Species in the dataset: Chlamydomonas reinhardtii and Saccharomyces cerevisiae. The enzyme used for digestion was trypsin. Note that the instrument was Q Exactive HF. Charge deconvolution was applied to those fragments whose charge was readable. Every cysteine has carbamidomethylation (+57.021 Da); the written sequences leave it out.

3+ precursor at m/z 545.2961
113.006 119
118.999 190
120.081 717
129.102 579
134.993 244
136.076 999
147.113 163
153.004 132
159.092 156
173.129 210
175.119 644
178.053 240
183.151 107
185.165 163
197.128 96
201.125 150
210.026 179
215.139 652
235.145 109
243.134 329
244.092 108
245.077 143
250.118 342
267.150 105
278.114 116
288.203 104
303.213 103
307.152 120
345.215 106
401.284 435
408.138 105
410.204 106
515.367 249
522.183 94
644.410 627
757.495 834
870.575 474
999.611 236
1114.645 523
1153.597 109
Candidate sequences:
1) IENYDEIIELVKR, probability 99%
Modified residues: none
Molecular formula: C73H120N18O24
Matched intensity: 59%
Bond coverage: 9 of 12
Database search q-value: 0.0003
Source protein: tRNA ligase (TRL1, P09880)
Position in protein: 635-647
Neutral mass: 1632.866 Da
Residues whose order the peaks leave open: I1-E2, N3-Y4, L10-V11
Peak identities:
113.006 119 n/a
118.999 190 n/a
120.081 717 n/a
129.102 579 n/a
134.993 244 n/a
136.076 999 immonium Y
147.113 163 n/a
153.004 132 n/a
159.092 156 n/a
173.129 210 n/a
175.119 644 y(1)+
178.053 240 n/a
183.151 107 n/a
185.165 163 n/a
197.128 96 n/a
201.125 150 n/a
210.026 179 n/a
215.139 652 a(2)+
235.145 109 n/a
243.134 329 b(2)+
244.092 108 internal EN
245.077 143 internal DE
250.118 342 internal NY-CO
267.150 105 n/a
278.114 116 internal NY
288.203 104 n/a
303.213 103 y(2)+
307.152 120 n/a
345.215 106 n/a
401.284 435 n/a
408.138 105 internal YDE
410.204 106 n/a
515.367 249 y(4)+
522.183 94 internal ENYD
644.410 627 y(5)+
757.495 834 y(6)+
870.575 474 y(7)+
999.611 236 y(8)+
1114.645 523 y(9)+
1153.597 109 n/a